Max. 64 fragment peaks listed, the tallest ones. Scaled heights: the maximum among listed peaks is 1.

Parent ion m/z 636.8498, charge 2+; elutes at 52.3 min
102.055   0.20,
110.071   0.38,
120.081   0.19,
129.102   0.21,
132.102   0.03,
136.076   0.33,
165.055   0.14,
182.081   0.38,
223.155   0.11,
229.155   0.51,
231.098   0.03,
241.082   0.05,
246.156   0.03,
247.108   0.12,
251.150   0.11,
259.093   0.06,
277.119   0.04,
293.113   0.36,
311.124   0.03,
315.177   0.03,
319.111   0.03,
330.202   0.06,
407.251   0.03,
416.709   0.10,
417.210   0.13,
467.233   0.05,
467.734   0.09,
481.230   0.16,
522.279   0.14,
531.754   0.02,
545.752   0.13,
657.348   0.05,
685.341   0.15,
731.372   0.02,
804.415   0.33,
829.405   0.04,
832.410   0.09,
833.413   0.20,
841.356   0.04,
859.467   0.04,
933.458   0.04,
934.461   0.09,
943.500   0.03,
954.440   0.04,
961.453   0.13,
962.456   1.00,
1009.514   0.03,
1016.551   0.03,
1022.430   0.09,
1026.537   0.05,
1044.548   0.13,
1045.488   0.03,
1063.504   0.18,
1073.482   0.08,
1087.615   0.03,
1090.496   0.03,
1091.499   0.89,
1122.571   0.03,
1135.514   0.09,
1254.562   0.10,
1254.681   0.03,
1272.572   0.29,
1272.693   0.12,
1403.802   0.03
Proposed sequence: NAKDSKWLTPL
Assignment confidence: very likely
Lower-ranked matches: none
Theoretical neutral mass: 1271.6874 Da; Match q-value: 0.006; Protein's organism: Homo sapiens; Observed mass: 1271.685 Da
Interpreted peaks:
| m/z | ion |
|---|---|
| 132.102 | y1 |
| 229.155 | y2 |
| 330.202 | y3 |
| 943.500 | b8 |
| 1016.551 | a9 |
| 1026.537 | b9-H2O |
| 1044.548 | b9 |
| 1087.615 | y9 |
| 1272.693 | precursor |
Another precursor seems to contribute: HLRDYFEEY/2 at m/z 636.29, with y1 182.081, b2 251.150, y2 311.124, b3 407.251, b4 522.279, b5 685.341, b6 832.410, b7 961.453, b8 1090.496

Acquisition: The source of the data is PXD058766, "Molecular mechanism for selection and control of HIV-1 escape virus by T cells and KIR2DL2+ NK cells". The study covers Homo sapiens and Human immunodeficiency virus 1. Sample details: strain: CD4.221-C*12:02; material: B lymphoblastoid cells; treatment: HIV-1 NL4-3 PolV472A infection; genotype: virus Pol V472A mutant; time: 3 days post infection; extract: HLA class I peptides (W6/32 immunoprecipitation); fraction: even fraction pool. No protease was used to prepare these peptides. Instrument = Q Exactive HF.